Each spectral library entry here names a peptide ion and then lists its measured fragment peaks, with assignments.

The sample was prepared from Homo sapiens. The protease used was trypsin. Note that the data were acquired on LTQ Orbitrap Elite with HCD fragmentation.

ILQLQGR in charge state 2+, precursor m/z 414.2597
120.081 : 31, 129.066 : 3, 129.103 : 33, 130.087 : 9, 131.118 : 8, 136.076 : 4, 147.113 : 13, 158.093 : 11 y1-NH3
159.092 : 9, 167.118 : 3, 169.134 : 17, 170.060 : 3, 175.120 : 20 y1, 183.150 : 5, 196.145 : 7, 197.129 : 22
199.181 : 59 a2, 205.098 : 3, 211.145 : 6, 212.139 : 3, 214.155 : 7 internal-LQ-CO, 215.115 : 5 y2-NH3, 224.140 : 5, 225.124 : 9
226.155 : 3, 227.176 : 12 b2, 230.150 : 10, 232.141 : 17 y2, 242.151 : 21 internal-LQ, 244.166 : 11, 292.170 : 18, 294.149 : 9
301.188 : 8, 320.125 : 13, 325.160 : 6, 326.146 : 7, 332.195 : 3, 341.183 : 4, 342.187 : 4 y3-H2O, 343.173 : 16 y3-NH3
352.200 : 4, 353.183 : 5, 355.235 : 5 b3, 357.250 : 14, 360.200 : 23 y3, 370.214 : 3, 374.172 : 5, 391.210 : 3
403.232 : 4, 417.179 : 5, 432.210 : 5, 438.242 : 3, 456.254 : 4 y4-NH3, 473.284 : 59 y4, 496.208 : 4, 516.244 : 6
543.244 : 7, 566.305 : 5, 567.390 : 3, 583.333 : 19, 584.317 : 36 y5-NH3, 601.343 : 100 y5, 679.392 : 4, 714.427 : 44 y6
Probability correct: 0.99

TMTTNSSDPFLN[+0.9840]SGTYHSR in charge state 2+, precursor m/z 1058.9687
157.098 : 21, 175.120 : 9 y1, 185.093 : 15 internal-TT-H2O, 202.083 : 7 internal-NS, 203.103 : 6 internal-TT, 205.101 : 28 a2, 216.099 : 7 internal-TN, 217.134 : 7 internal-PF-CO
233.096 : 27 b2, 245.129 : 9 internal-PF, 262.152 : 15 y2, 299.136 : 5 internal-TTN-H2O, 303.131 : 4 internal-TNS, 316.133 : 10 b3-H2O, 317.145 : 5 internal-TTN, 334.143 : 11 b3
358.213 : 3 internal-PFL, 382.182 : 3 y3-NH3, 386.126 : 4, 399.169 : 4, 399.211 : 12 y3, 404.133 : 4, 404.180 : 3 internal-TTNS, 417.181 : 9 b4-H2O
469.172 : 3, 470.150 : 3, 473.246 : 4, 487.178 : 4, 488.162 : 3, 505.190 : 4, 531.226 : 4 b5-H2O, 532.213 : 2 b5-NH3
562.275 : 8 y4, 570.214 : 3, 571.204 : 4, 588.224 : 4, 589.213 : 3, 600.247 : 2, 601.233 : 3, 606.237 : 4
618.256 : 3 b6-H2O, 636.267 : 2 b6, 640.309 : 5 y11 2+, 663.324 : 3 y5, 720.345 : 13 y6, 789.367 : 5 y7-H2O, 790.352 : 7 y7-NH3, 807.376 : 80 y7
820.315 : 3 b8-H2O, 876.396 : 4, 904.394 : 7 y8-H2O, 905.381 : 9 y8-NH3, 922.403 : 63 y8, 1018.466 : 4 y9-NH3, 1035.488 : 19 y9, 1182.557 : 7 y10
1261.599 : 10 y11-H2O, 1262.595 : 11 y11-NH3, 1278.631 : 5, 1279.612 : 100 y11, 1394.639 : 8 y12, 1481.671 : 9 y13, 1568.706 : 7 y14, 1682.745 : 4 y15
Probability correct: 0.99